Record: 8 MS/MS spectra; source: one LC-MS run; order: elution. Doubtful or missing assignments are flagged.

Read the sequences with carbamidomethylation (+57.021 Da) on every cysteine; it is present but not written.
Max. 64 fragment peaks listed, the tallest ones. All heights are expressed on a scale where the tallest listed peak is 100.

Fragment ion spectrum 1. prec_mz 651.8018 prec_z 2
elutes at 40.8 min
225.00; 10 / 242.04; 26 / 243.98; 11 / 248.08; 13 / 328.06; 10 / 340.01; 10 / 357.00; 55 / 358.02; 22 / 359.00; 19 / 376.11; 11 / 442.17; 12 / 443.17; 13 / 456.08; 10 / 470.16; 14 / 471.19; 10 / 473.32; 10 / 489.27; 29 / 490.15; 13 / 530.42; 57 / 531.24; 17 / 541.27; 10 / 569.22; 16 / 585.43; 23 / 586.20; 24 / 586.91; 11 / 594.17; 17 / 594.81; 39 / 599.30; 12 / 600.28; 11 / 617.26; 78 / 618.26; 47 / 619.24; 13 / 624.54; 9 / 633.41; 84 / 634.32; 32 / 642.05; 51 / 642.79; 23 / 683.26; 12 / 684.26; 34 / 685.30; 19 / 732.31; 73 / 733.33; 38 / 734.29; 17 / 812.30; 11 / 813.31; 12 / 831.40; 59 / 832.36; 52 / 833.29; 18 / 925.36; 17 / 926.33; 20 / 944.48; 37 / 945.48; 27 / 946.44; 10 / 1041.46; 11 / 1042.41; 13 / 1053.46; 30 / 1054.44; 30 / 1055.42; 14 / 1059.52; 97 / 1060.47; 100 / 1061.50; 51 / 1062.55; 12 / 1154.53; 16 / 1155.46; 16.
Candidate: GEGPEVDM[Oxidation]NLPK at M+1
Certainty: 0.55
Runners-up: GEGPEVDM[Oxidation]N[Deamidated]LPK, probability 0.30
Observed mass: 1301.589 Da (M+1 peak)
Assignments (best match):
mz,ion
733.33,y6
832.36,y7
243.98,b3
470.16,b5
569.22,b6
684.26,b7
831.40,b8
1155.46,b11
813.31,b8-H2O
442.17,a5
541.27,a6
1041.46,y9-NH3 or b10-NH3
642.05,parent-H2O++
685.30,b7 iso1
734.29,y6 iso1
833.29,y7 iso1

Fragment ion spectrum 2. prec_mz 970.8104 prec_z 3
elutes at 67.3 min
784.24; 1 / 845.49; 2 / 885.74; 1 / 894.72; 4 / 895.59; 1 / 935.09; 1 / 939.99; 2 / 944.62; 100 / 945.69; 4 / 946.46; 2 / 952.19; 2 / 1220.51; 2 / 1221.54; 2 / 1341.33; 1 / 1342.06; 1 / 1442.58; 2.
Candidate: not identified
Observed mass: 2909.409 Da

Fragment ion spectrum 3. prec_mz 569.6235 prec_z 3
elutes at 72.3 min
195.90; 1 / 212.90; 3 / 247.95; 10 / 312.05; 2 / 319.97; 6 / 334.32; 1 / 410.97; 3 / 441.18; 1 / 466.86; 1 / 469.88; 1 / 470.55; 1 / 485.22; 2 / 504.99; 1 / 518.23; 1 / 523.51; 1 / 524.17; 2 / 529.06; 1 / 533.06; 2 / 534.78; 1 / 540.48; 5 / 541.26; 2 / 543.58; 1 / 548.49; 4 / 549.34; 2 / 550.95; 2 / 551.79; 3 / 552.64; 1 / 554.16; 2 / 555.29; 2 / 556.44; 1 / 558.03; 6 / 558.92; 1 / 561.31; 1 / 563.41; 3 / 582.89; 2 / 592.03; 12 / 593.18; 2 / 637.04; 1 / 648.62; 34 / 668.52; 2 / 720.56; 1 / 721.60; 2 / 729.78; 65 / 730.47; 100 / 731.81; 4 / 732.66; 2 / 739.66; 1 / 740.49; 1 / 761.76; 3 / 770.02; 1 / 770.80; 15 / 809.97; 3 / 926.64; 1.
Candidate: SCYLSSLDLLLEHR at M+1
Certainty: 0.90
Observed mass: 1705.849 Da (M+1 peak)
Assignments:
mz,ion
548.49,y9++
592.03,y10++
648.62,y11++
729.78,y12++
809.97,y13++
247.95,b2
410.97,b3
582.89,y10-H2O++
563.41,parent-H2O+++

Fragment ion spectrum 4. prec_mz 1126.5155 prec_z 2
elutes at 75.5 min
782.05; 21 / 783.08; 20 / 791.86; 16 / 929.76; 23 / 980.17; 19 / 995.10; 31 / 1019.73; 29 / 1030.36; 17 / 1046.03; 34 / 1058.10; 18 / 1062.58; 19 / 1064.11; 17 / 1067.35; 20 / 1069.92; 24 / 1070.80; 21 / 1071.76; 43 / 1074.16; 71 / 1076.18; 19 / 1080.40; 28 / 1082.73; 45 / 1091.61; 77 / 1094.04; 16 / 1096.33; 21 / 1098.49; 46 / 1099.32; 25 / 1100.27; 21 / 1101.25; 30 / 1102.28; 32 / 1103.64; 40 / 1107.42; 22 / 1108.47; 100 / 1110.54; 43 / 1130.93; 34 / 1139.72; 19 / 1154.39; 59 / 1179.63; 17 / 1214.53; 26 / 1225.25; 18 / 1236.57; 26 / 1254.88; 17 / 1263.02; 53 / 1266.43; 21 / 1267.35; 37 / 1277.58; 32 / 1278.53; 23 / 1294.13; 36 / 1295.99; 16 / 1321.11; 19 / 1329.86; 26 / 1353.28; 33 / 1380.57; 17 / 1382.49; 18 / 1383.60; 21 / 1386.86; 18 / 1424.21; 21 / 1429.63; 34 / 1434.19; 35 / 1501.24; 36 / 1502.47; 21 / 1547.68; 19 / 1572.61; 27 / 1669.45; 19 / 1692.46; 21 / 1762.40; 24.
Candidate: unidentified
Observed mass: 2251.016 Da

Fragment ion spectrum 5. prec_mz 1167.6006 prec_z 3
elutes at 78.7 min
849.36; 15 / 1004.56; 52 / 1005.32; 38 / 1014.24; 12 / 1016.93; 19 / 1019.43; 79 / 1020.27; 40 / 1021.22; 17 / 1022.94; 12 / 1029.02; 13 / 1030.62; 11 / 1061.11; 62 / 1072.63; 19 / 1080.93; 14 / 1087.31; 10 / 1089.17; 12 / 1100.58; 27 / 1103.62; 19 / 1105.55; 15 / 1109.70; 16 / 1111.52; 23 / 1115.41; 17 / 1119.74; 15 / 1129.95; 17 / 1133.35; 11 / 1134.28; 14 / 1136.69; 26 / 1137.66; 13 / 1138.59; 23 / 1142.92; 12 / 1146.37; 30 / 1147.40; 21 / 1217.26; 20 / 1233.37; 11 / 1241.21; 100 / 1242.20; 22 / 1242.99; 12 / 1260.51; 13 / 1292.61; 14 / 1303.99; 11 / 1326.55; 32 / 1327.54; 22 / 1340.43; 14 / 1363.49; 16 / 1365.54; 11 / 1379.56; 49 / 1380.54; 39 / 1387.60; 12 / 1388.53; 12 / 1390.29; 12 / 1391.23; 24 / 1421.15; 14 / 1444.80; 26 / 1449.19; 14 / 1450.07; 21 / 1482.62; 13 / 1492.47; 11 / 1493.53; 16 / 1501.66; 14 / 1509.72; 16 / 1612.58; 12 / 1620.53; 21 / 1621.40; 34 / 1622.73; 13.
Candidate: SFQHLLQTLN[Deamidated]RPDSELQLSTGN[Deamidated]GLFVNNDLK
Certainty: 0.40
Runners-up: SFQHLLQ[Deamidated]TLNRPDSELQLSTGN[Deamidated]GLFVNNDLK, probability 0.20; SFQHLLQTLNRPDSELQ[Deamidated]LSTGN[Deamidated]GLFVNNDLK, probability 0.05
Observed mass: 3499.780 Da
Assignments (best match):
mz,ion
849.36,y7
1019.43,y9
1292.61,y12
1379.56,y13
1217.26,y22++
1444.80,y26++
1326.55,b24++
1621.40,b29++
1020.27,y9 iso1
1380.54,y13 iso1

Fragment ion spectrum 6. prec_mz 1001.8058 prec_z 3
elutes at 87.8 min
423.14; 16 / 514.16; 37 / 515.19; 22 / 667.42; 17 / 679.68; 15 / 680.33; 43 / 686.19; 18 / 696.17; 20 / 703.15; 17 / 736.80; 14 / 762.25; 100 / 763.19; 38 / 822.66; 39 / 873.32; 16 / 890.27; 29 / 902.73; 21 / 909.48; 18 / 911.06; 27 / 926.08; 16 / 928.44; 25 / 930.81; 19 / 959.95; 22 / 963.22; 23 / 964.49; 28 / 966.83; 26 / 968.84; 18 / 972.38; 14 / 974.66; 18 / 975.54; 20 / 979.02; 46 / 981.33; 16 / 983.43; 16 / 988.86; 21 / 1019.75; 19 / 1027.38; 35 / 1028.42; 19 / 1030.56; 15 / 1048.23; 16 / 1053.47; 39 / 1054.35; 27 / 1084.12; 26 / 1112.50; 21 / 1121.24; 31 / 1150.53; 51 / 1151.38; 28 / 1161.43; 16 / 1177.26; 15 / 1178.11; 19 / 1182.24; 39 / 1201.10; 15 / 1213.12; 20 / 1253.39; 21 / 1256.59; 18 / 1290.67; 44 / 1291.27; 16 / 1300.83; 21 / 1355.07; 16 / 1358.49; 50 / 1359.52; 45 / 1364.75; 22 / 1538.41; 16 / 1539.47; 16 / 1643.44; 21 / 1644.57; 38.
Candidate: VSVMANTPSGPVEAFDFAEYQPELFEK at M+1
Certainty: 0.85
Observed mass: 3002.396 Da (M+1 peak)
Assignments:
mz,ion
423.14,y3
762.25,y6
890.27,y7
1053.47,y8
1182.24,y9
1253.39,y10
981.33,y16++
1150.53,y20++
1201.10,y21++
703.15,b7
911.06,b18++
975.54,b19++
1121.24,b21++
1290.67,b24++
873.32,y7-NH3
686.19,b7-NH3
1355.07,b25-H2O++
763.19,y6 iso1
1054.35,y8 iso1

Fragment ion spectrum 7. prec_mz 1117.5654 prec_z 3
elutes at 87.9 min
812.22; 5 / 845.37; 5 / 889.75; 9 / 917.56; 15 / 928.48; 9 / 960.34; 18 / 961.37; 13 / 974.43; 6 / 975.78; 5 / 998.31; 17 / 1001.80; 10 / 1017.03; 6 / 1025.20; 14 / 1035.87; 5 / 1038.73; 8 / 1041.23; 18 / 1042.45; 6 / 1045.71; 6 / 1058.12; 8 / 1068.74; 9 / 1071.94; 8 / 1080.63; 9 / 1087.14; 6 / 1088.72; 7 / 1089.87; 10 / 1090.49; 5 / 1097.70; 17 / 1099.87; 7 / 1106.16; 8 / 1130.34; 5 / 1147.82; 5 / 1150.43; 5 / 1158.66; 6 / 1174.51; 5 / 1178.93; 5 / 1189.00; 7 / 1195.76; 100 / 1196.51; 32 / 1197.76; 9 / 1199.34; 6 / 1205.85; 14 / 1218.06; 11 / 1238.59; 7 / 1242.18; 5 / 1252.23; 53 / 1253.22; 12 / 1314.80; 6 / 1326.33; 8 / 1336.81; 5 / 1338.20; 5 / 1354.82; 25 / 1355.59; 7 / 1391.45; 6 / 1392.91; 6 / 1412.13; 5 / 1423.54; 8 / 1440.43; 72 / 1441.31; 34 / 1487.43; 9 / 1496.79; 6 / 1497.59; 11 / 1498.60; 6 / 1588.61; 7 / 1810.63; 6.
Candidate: DIEIGDGFLPVCSLGPGQVGHLNLGQDVSSLR at M+1
Certainty: 0.55
Runners-up: DIEIGDGFLPVCSLGPGQVGHLN[Deamidated]LGQDVSSLR, probability 0.15; DIEIGDGFLPVCSLGPGQVGHLNLGQ[Deamidated]DVSSLR, probability 0.10; DIEIGDGFLPVCSLGPGQ[Deamidated]VGHLNLGQDVSSLR, probability 0.05
Observed mass: 3349.674 Da (M+1 peak)
Assignments (best match):
mz,ion
974.43,y9
917.56,y18++
1097.70,y21++
1195.76,y23++
1252.23,y24++
1440.43,y28++
1496.79,y29++
1041.23,y30+++
960.34,b9
928.48,b18++
961.37,b9 iso1

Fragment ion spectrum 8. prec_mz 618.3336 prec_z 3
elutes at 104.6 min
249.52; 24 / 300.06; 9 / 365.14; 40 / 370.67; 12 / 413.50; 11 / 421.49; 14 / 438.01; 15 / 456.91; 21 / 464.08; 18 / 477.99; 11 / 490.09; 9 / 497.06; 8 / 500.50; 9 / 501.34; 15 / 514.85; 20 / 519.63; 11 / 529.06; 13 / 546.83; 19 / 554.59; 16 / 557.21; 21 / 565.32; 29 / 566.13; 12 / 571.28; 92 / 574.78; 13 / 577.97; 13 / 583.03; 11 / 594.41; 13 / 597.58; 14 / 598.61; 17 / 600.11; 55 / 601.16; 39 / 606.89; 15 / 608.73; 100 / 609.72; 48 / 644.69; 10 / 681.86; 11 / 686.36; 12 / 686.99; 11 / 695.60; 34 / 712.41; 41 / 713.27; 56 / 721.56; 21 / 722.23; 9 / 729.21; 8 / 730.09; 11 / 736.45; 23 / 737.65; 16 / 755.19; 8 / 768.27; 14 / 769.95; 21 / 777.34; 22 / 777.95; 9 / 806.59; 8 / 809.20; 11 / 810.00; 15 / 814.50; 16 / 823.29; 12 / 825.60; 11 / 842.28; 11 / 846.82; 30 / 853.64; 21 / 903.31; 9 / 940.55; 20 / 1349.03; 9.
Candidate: VWITN[Deamidated]GGLAN[Deamidated]IFTVFAK
Certainty: 0.85
Observed mass: 1851.979 Da
Assignments:
mz,ion
365.14,y3
565.32,y5
712.41,y6
825.60,y7
940.55,y8
729.21,b7
514.85,b10++
571.28,b11++
695.60,b13++
686.36,b13-H2O++
566.13,y5 iso1

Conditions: Enzymatic digestion was performed using trypsin. The spectra were recorded with CID fragmentation. The fragment scans are low resolution (about ±0.5 m/z).